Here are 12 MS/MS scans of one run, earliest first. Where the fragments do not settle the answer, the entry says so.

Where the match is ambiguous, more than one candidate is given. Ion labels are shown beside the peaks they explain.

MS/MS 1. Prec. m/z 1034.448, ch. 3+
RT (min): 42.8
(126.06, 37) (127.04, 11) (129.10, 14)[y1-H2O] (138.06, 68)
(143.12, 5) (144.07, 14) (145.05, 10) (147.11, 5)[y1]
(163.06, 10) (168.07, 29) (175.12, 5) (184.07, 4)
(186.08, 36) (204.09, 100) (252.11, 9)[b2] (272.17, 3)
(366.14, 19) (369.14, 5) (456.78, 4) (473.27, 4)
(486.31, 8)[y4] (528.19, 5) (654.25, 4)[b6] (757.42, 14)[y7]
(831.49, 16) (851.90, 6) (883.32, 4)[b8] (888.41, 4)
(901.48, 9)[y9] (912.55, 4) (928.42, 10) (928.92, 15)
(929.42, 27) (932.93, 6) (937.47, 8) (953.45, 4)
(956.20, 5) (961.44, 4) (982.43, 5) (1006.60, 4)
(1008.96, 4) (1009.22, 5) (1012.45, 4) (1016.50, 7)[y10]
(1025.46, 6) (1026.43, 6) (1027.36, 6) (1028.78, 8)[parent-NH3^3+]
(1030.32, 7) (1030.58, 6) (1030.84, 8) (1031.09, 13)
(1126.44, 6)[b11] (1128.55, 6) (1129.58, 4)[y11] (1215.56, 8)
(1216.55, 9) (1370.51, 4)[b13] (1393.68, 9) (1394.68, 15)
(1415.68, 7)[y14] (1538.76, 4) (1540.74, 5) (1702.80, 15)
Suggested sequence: HNTEGDNDSGVDESTQGNDLN(+0.98)GSPSSPNKK - 90%
PTMs: deamidation on N21; Chemical formula: C121H189N39O57; Calculated mass: 3100.3090 Da

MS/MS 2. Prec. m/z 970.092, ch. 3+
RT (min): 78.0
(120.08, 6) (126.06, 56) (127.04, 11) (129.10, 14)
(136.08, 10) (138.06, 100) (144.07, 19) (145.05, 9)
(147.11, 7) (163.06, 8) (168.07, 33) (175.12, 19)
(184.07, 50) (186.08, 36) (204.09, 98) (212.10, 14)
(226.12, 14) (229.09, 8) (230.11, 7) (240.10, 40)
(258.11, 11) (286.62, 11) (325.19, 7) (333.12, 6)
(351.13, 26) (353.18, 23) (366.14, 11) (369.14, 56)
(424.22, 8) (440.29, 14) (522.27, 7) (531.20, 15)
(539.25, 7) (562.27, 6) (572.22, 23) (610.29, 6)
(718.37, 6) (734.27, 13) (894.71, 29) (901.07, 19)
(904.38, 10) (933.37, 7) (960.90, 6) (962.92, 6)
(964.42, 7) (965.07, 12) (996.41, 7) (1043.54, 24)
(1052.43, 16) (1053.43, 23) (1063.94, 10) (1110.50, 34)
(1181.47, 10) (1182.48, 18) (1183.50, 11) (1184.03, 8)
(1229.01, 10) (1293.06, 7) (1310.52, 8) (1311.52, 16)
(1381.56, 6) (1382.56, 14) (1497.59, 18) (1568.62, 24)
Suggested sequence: unidentified

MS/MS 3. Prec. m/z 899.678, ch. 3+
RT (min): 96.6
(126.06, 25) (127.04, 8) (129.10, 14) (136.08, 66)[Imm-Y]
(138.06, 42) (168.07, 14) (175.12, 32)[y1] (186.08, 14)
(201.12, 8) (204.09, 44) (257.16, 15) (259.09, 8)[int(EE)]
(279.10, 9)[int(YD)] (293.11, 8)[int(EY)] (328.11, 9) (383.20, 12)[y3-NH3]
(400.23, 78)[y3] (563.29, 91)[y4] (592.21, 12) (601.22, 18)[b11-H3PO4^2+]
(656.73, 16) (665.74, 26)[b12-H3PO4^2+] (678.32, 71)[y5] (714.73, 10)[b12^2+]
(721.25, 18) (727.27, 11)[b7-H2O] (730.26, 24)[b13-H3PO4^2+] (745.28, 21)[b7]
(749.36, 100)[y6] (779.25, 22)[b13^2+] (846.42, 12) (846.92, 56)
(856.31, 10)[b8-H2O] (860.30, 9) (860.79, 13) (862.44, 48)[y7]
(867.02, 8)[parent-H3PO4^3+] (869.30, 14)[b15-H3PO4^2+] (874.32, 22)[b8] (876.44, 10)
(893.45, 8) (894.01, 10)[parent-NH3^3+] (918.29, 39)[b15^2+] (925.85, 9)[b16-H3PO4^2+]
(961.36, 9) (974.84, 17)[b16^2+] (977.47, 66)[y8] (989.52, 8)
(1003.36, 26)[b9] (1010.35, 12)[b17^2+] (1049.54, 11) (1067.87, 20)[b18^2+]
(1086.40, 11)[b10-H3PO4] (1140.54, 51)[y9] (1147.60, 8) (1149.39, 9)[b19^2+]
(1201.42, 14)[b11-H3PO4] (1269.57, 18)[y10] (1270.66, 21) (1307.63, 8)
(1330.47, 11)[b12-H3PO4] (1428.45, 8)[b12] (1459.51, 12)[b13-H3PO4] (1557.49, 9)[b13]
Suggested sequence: EGDRGDDEET(+79.97)DEEYDLADYPQR - 98%
PTMs: phosphorylation on T10; Chemical formula: C106H154N29O52P; Calculated mass: 2696.0035 Da

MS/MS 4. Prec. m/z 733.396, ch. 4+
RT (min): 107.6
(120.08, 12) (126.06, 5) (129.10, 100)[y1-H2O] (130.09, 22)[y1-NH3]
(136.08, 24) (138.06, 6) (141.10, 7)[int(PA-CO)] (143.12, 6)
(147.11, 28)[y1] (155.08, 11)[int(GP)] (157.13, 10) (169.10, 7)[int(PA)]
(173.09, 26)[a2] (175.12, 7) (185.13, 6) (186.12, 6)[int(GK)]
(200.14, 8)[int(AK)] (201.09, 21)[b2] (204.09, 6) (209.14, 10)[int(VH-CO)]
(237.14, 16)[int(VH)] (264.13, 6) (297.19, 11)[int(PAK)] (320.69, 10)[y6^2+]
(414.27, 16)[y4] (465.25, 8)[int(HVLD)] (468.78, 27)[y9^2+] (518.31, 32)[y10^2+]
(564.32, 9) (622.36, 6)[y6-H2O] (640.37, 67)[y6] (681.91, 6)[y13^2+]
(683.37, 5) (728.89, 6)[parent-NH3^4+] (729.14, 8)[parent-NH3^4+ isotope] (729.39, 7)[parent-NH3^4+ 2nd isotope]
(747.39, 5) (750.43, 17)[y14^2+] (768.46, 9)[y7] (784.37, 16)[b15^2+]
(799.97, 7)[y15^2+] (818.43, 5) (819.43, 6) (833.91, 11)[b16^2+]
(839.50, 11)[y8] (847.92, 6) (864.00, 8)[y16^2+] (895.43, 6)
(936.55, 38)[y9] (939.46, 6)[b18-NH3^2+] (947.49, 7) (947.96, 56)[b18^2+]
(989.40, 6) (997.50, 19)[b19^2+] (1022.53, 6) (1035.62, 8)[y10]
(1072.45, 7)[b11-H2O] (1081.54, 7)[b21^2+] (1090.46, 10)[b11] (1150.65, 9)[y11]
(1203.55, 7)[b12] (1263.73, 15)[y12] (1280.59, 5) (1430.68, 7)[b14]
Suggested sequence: AENSSGKDEATIQVHVLDVPAKPEGPLK selected as M+1 - 99%
PTMs: none; Chemical formula: C127H209N35O44; Calculated mass: 2928.5193 Da

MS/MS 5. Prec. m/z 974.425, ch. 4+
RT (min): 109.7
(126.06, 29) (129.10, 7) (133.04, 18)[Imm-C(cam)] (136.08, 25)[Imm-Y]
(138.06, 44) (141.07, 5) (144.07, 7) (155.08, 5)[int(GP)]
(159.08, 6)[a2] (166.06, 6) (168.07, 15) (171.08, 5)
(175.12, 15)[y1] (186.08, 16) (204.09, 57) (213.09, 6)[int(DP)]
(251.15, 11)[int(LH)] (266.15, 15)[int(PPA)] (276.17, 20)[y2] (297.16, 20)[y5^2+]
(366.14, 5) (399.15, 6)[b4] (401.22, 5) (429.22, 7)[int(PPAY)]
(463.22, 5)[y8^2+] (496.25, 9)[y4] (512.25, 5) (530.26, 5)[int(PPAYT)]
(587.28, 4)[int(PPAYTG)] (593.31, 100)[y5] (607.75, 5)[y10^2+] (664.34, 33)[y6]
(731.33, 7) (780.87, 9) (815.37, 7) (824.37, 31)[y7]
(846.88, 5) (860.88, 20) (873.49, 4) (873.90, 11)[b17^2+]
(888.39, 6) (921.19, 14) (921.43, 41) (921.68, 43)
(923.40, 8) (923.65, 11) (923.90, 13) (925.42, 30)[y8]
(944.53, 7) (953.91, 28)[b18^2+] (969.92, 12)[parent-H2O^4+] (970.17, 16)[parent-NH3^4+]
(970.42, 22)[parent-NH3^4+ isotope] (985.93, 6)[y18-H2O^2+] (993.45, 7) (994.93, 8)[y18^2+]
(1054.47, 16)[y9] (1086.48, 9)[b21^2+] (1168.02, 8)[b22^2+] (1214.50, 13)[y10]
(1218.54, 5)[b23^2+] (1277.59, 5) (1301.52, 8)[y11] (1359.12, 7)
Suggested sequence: ADPN(+0.98)GEGPAALHVEQC(+57.02)VC(+57.02)PPAYTGTSC(+57.02)ETC(+57.02)APGYTR - 90%
PTMs: deamidation on N4, carbamidomethylation on C16, carbamidomethylation on C18, carbamidomethylation on C27 and carbamidomethylation on C30; Chemical formula: C161H244N46O59S4; Calculated mass: 3893.6390 Da

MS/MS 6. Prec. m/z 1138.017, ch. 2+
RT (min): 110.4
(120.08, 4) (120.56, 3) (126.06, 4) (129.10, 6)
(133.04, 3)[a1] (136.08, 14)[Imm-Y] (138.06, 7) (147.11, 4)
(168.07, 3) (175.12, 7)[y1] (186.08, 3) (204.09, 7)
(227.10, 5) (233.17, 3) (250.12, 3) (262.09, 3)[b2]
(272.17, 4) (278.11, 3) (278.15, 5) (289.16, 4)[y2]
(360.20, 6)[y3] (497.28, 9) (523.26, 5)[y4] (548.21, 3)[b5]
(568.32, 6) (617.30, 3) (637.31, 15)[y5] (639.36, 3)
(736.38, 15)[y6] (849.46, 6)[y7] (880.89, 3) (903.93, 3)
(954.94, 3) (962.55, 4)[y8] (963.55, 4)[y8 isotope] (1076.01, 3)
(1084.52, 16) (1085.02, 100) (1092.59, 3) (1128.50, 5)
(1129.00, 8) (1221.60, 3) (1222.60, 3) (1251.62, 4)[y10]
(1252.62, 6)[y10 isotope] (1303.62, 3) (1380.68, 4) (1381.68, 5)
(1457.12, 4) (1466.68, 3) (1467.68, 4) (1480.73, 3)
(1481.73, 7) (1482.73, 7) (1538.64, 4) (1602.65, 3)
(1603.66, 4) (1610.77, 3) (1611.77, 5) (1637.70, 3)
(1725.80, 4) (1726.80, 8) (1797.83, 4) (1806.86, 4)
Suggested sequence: C(+57.02)TTNADETQ(+0.98)C(+57.02)ELIVNYANR selected as M+2 - 55%; or C(+57.02)TTNADETQC(+57.02)ELIVNYANR selected as M+3 - 35%
The extra dalton could be deamidation or an isotope peak.

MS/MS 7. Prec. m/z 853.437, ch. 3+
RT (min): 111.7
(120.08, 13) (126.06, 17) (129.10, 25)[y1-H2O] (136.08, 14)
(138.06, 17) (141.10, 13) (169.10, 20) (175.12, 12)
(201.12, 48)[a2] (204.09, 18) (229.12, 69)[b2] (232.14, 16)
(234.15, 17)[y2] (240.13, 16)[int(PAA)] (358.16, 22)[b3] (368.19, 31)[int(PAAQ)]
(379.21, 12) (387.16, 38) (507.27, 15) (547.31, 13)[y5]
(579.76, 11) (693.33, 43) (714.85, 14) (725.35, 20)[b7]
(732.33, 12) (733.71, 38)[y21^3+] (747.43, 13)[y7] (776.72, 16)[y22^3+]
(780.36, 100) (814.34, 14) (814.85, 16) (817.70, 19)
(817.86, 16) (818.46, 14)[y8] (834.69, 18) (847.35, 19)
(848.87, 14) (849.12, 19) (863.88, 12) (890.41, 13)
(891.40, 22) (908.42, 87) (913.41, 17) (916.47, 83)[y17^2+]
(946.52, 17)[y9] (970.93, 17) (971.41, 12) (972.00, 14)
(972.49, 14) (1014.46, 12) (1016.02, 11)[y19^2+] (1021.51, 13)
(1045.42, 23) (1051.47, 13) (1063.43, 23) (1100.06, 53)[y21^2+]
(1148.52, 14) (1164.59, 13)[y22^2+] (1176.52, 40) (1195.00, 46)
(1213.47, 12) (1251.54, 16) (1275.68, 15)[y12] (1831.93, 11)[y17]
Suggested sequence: VEEPAAQPEDSKTEVQATVAEISK selected as M+2 - 90%
PTMs: none; Chemical formula: C108H178N28O43; Calculated mass: 2555.2603 Da

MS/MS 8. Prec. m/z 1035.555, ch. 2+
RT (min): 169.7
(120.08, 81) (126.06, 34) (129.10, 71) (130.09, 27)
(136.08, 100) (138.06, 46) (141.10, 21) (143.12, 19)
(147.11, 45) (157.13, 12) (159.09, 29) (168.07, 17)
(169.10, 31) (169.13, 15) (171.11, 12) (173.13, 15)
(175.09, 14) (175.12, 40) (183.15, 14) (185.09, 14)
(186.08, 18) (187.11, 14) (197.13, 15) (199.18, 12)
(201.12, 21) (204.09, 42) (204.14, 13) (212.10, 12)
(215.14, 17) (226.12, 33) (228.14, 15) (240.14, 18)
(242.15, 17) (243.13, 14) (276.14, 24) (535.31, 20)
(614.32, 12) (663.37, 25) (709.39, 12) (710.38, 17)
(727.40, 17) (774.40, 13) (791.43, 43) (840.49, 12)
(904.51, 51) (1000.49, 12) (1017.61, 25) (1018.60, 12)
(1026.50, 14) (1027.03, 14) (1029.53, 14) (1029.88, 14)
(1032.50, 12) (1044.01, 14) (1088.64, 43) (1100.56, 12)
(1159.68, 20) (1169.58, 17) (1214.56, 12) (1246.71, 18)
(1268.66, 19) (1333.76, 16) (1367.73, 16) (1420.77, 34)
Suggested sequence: unidentified

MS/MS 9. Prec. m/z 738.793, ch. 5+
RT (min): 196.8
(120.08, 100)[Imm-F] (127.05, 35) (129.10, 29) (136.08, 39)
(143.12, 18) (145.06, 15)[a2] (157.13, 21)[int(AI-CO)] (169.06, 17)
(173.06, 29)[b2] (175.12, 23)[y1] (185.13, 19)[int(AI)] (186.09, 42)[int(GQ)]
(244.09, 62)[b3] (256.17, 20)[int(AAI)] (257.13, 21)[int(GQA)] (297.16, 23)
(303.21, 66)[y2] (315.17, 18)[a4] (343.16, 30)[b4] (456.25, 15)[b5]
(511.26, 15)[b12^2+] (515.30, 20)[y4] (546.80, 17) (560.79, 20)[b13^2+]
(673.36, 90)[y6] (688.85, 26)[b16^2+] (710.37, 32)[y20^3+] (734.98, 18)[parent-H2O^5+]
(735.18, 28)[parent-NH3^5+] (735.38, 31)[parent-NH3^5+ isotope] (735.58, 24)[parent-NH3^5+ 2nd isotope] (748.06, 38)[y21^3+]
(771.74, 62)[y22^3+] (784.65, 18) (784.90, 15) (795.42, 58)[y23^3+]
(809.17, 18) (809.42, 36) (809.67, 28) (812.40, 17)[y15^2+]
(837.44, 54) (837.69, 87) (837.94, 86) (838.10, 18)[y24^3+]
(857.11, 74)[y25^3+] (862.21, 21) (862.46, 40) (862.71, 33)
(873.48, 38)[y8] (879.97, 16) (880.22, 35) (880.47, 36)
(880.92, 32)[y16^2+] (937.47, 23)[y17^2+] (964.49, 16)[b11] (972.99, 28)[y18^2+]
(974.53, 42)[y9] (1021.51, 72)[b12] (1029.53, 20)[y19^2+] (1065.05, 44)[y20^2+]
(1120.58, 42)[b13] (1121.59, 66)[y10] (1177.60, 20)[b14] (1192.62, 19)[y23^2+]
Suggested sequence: GDAVLVHAGSGGVGQAAIAIALHAGC(+57.02)DVFTTVGTPDKR selected as M+1 - 99%
PTMs: carbamidomethylation on C26; Chemical formula: C159H258N48O51S; Calculated mass: 3687.8791 Da

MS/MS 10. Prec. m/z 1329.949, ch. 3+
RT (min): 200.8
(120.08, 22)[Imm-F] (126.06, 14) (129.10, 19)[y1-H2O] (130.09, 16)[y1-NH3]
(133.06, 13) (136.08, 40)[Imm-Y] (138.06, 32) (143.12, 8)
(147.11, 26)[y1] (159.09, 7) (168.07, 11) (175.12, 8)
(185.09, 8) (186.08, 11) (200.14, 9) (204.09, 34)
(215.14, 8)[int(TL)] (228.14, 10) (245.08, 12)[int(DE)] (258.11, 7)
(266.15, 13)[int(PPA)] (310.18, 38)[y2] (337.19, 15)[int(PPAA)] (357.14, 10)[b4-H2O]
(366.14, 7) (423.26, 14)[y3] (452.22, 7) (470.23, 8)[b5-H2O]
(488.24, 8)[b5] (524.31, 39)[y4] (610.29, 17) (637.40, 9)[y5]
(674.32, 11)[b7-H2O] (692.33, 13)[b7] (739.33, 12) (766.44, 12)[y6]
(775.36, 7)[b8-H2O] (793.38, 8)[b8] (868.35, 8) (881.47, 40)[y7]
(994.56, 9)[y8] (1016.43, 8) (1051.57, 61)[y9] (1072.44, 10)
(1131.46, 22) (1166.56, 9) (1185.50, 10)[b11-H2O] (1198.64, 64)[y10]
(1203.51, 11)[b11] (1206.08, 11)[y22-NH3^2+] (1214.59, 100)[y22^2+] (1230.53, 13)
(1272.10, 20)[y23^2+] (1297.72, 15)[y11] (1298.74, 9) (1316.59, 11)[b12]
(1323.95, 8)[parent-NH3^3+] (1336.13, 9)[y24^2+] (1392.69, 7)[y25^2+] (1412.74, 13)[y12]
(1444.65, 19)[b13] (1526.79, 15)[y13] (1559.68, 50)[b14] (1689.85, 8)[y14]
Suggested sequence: GDTTLGFTC(+57.02)SYLQDPPAASADEYNDVFGIDEITLYK selected as M+1 - 99%
PTMs: carbamidomethylation on C9; Chemical formula: C177H260N40O63S; Calculated mass: 3985.8092 Da

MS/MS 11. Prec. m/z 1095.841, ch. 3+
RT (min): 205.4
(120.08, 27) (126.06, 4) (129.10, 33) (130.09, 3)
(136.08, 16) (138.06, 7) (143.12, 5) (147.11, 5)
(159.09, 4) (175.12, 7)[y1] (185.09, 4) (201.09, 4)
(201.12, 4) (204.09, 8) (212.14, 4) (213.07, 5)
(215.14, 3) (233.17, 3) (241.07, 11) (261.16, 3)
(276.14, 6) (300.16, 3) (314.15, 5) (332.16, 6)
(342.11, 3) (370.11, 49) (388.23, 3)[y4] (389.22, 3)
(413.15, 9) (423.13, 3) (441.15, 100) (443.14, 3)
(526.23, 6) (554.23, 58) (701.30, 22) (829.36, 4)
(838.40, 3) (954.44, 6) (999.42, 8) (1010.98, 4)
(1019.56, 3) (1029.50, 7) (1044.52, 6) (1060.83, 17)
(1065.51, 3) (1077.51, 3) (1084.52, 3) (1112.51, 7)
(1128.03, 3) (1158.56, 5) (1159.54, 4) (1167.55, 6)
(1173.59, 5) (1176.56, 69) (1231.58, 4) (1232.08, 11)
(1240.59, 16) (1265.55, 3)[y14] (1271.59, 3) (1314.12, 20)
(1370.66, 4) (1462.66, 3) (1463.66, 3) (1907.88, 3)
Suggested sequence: SSTGGDTAGELTAALSETVSALDSGGSSAC(+57.02)GVAAAR selected as M+1 - 40%; or LWGHESQATYQVHC(+57.02)RLEEHTC(+57.02)RM(+15.99)NAR - 15%
The fragments do not clearly separate these candidates.

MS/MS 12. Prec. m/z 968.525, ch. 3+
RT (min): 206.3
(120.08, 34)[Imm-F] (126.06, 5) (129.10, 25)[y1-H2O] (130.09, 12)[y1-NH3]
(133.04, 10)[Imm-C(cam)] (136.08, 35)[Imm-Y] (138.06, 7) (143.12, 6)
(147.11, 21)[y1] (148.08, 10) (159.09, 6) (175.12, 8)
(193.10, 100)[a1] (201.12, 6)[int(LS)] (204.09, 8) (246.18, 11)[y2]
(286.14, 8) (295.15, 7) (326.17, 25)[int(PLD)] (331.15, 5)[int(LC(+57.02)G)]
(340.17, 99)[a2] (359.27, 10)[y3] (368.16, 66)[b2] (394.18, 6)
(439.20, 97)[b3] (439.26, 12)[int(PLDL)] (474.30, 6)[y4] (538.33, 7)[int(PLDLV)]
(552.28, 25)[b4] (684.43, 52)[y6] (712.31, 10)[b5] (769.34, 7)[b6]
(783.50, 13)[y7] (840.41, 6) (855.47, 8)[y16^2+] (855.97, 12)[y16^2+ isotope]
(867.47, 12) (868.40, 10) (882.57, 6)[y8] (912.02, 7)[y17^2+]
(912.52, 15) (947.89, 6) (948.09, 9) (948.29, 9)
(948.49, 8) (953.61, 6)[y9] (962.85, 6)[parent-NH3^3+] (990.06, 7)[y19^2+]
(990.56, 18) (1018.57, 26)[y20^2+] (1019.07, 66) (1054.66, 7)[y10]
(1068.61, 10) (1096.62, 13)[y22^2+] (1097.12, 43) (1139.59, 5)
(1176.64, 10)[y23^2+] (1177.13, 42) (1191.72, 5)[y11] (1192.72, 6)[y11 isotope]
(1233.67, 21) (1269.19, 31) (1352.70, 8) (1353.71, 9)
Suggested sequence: (+57.02)-YFALC(+57.02)GVGGVLSC(+57.02)GLTHTAVVPLDLVK - 75%

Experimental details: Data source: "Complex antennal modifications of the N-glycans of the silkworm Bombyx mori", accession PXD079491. The sample originates from Bombyx mori. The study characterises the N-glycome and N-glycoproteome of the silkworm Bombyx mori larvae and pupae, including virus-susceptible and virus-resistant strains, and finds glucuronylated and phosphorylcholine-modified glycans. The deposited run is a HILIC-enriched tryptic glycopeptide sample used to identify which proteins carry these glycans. Conditions of this sample: extract: HILIC glycopeptide enrichment, trypsin in-solution digest. The digesting enzyme was trypsin. The peptide ions were fragmented by HCD; the mass spectrometer was Q Exactive HF.